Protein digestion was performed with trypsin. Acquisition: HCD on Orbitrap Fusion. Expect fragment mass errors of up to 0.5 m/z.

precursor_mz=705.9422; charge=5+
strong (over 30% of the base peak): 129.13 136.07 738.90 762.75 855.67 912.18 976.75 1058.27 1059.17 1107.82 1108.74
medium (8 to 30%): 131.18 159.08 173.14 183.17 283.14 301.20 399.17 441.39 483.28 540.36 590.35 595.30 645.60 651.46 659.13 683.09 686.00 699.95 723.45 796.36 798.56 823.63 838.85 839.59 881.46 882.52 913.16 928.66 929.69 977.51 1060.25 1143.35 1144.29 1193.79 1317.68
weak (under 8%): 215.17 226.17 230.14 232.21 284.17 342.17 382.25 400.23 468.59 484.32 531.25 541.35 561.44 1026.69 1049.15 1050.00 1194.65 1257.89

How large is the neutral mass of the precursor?
Neutral mass: 3524.675 Da; formula: (m/z − 1.00728) × 5.

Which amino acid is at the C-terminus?
Residue: arginine (R).

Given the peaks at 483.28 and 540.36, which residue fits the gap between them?
Here the gap is 57.08, a match for glycine (G) with its residue mass of 57.02.

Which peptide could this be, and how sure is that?
SAKPVGPEDMGATAVYELDTEKDRDAQSIFER
Reliability: 99%
Also possible: none

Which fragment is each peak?
1058.27 y(17)²⁺, 976.75 y(16)²⁺, 912.18 y(15)²⁺, 1107.82 y(18)²⁺, 738.90 y(18)³⁺, 136.07 imm Y, 762.75 y(19)³⁺, 855.67 y(14)²⁺, 796.36 y(20)³⁺, 881.46 b(9), 540.36 b(6), 1143.35 y(19)²⁺, 441.39 b(9)²⁺, 838.85 y(22)³⁺, 651.46 y(5), 159.08 b(2), 131.18 a(2), 683.09 y(11)²⁺, 1193.79 y(20)²⁺, 483.28 b(5), 1049.15 y(17)-H2O²⁺, 541.35 b(6) isotope, 1257.89 y(22)²⁺, 226.17 y(3)²⁺, 561.44 y(9)²⁺

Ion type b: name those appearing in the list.
b2, b5, b6 and b9.